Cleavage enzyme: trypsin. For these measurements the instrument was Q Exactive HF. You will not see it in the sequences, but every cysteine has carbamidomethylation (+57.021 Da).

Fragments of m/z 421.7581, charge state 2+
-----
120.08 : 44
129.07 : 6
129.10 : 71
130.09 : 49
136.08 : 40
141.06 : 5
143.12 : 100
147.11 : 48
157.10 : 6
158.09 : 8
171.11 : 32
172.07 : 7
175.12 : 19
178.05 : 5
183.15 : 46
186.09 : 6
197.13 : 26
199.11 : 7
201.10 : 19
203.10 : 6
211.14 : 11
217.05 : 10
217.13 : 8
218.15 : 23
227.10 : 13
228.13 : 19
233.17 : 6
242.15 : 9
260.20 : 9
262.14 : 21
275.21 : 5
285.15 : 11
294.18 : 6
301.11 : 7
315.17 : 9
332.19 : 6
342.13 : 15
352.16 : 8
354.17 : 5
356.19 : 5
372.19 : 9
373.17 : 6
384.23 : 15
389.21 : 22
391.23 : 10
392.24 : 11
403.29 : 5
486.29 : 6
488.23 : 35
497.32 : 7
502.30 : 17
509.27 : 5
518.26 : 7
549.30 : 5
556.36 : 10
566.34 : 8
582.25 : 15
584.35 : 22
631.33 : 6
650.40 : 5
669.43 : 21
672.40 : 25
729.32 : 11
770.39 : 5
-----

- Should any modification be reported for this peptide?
  Modifications to report: none.

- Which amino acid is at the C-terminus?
  K = lysine.

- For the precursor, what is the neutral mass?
  The neutral mass is 841.502 Da, from (m/z − 1.00728) × 2.

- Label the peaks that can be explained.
  y1+ = 147.11 | y2+ = 218.15 | y3+ = 332.19 | y4+ = 389.21 | y5+ = 502.30 | y7+ = 672.40 | b2+ = 171.11 | b3+ = 228.13 | y1-H2O+ = 129.10 | y1-NH3+ = 130.09 | y3-NH3+ = 315.17 | y4-NH3+ = 372.19 | a2+ = 143.12 | int(LGN) = 285.15 | int(LGNA) = 356.19

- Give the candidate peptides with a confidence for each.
  AVGLLGNAK, high, 99%

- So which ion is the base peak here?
  The ion observed at m/z 143.12 is a2+. It represents the first 2 residues (AV), charge 1+, minus CO.

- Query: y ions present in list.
  y1, y2, y3, y4, y5 and y7.

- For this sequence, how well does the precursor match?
  The mass error is -0.6 ppm, as the calculated m/z is 421.7584.

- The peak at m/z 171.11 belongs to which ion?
  The ion b2+ gives the peak at m/z 171.11; it corresponds to the first 2 residues (AV), charge 1+.